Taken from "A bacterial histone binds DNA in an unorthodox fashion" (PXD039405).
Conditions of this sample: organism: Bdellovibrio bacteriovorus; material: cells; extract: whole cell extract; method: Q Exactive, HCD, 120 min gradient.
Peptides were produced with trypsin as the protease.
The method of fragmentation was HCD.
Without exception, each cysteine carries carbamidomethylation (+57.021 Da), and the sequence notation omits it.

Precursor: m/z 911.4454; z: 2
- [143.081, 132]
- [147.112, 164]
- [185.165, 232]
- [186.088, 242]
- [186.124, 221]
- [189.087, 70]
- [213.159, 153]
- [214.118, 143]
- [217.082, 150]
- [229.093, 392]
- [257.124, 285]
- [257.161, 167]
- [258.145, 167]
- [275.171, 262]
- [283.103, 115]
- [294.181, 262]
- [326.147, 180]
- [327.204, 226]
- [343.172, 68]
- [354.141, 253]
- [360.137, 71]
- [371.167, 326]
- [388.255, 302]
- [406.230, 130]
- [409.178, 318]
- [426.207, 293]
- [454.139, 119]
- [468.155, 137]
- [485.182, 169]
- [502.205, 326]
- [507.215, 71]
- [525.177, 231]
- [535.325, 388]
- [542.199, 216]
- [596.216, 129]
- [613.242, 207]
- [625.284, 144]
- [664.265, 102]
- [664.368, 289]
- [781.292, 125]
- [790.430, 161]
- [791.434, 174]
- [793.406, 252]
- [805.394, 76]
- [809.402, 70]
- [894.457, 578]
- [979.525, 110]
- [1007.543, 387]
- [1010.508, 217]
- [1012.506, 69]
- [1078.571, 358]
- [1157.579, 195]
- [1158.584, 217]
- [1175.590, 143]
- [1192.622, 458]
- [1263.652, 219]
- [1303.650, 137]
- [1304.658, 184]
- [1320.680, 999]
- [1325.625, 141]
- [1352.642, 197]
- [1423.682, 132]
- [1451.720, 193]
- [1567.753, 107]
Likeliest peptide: AANNMGANAITEEFLQK (low); else AANNMGANALTEEFLQK (low)
Assigned peaks, assuming the first:
- 147.112: y1
- 275.171: y2
- 388.255: y3
- 535.325: y4
- 664.368: y5
- 793.406: y6
- 894.457: y7
- 1007.543: y8
- 1078.571: y9
- 1192.622: y10
- 1263.652: y11
- 1320.680: y12
- 1451.720: y13
- 143.081: b2
- 257.124: b3
- 371.167: b4
- 502.205: b5
- 257.161: y2-H2O
- 258.145: y2-NH3
- 1175.590: y10-NH3
- 1303.650: y12-NH3
- 354.141: b4-NH3
- 485.182: b5-NH3
- 542.199: b6-NH3
- 613.242: b7-NH3
- 343.172: a4
- 186.088: int(AN)
- 229.093: int(NN)
- 360.137: int(TEE)
- 1304.658: y12-NH3 iso1